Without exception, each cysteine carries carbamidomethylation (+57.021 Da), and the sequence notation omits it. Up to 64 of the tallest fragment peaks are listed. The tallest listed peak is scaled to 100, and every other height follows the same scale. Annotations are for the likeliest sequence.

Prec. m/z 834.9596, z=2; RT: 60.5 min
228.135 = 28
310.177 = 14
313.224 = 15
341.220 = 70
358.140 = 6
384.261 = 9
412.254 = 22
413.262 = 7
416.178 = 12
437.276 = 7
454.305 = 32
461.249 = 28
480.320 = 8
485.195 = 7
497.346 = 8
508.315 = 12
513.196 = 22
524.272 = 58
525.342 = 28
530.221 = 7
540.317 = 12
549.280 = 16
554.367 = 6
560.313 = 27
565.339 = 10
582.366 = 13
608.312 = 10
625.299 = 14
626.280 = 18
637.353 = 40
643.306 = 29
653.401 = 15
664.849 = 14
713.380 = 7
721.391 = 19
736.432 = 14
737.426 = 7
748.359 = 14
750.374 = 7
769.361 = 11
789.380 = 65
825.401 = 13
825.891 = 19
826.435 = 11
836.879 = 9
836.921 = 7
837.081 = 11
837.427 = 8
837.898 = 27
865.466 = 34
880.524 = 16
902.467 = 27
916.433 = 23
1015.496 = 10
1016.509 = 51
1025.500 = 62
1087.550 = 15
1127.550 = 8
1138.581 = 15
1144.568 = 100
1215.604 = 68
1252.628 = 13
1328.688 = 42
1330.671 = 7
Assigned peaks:
mz,ion
461.249,y4
560.313,y5
789.380,y7
902.467,y8
1016.509,y9
1087.550,y10
1144.568,y11
1215.604,y12
608.312,y12^2
1328.688,y13
664.849,y13^2
721.391,y14^2
228.135,b2
341.220,b3
454.305,b4
525.342,b5
582.366,b6
653.401,b7
880.524,b9
1127.550,y11-NH3
437.276,b4-NH3
508.315,b5-NH3
565.339,b6-NH3
313.224,a3
497.346,a5
554.367,a6
826.435,prec-NH3^2
Proposed peptide: NLILAGANINDVTANR (moderate); else NLLLAGANINDVTANR (very low)
Precursor neutral mass: 1667.905 Da

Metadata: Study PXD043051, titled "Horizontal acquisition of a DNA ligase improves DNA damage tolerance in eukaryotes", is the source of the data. This sample is of Adineta vaga origin. Sample details: material: whole animal soluble protein extract. The proteins had been digested by trypsin. The experiment used timsTOF Pro as its mass spectrometer.